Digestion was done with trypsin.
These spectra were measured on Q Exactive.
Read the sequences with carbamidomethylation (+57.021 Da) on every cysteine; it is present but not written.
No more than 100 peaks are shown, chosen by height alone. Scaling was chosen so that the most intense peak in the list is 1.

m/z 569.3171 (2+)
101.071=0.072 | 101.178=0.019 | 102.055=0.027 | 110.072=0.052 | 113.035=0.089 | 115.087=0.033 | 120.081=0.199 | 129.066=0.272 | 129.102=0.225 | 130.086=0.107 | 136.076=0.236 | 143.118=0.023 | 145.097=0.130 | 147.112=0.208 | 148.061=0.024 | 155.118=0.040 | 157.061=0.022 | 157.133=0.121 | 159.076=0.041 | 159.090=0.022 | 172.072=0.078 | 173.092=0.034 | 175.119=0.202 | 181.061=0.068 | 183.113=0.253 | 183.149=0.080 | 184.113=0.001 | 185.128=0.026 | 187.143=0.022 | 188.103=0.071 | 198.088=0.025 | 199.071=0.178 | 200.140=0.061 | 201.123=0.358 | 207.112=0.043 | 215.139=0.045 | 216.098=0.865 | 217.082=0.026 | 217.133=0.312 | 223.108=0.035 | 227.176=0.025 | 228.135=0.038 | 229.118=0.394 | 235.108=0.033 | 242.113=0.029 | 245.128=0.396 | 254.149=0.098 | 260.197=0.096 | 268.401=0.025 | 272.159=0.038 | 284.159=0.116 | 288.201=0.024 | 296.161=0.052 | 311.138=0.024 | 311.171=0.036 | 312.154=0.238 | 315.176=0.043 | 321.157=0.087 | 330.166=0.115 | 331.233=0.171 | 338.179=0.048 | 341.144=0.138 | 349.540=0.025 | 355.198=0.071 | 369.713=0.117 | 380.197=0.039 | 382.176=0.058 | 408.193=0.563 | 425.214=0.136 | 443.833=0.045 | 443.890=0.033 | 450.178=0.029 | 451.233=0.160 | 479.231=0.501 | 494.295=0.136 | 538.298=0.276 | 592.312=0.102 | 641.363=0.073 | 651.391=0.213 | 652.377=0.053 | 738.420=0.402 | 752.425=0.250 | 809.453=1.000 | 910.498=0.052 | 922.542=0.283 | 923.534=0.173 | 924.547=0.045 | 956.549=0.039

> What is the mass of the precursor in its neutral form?
Subtract 1.00728 from the m/z and multiply the result by 2: 1136.620 Da.

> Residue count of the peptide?
It has 10 residues.

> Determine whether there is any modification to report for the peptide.
No reportable modification.

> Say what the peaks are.
y7 at 809.453 | b2 at 216.098 | y3-NH3 at 408.193 | y8 at 922.542 | y4 at 538.298 | y6 at 752.425 | b3-NH3 at 312.154 | imm Y at 136.076 | y5 at 651.391 | y1 at 175.119 | b2-NH3 at 199.071 | y3 at 425.214 | int LGT-H2O at 254.149 | y2-NH3 at 321.157 | a2 at 188.103 | y2 at 338.179 | int LGT at 272.159 | b3-H2O at 311.171 | b2-H2O at 198.088

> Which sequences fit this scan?
TNLGTILSYR
Posterior probability: 99%
Close rivals: n/a
Probably co-isolated: LDTAPFYAIK (2+, m/z 569.81): y1 at 147.112 | b2 at 229.118 | y2 at 260.197 | b3 at 330.166 | y3 at 331.233 | y4 at 494.295 | y5 at 641.363 | y6 at 738.420 | y8 at 910.498